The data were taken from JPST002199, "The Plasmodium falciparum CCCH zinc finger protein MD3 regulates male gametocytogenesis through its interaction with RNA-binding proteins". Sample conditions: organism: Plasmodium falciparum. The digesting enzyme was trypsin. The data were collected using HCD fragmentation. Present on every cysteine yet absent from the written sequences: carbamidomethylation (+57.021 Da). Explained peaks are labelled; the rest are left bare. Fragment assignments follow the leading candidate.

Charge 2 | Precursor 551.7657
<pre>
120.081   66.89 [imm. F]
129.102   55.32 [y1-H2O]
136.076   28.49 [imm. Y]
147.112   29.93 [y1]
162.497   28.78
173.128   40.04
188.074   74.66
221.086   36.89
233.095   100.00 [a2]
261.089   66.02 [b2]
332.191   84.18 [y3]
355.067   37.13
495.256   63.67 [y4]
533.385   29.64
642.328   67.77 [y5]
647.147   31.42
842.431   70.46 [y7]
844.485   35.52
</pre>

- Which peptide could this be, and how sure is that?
  MESIFYGQK [high, 99%]

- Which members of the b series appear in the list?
  b2.

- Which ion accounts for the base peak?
  Peak at m/z 233.095, assigned a2: the first 2 residues (ME), charge 1+, minus CO.

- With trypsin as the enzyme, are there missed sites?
  No missed cleavages.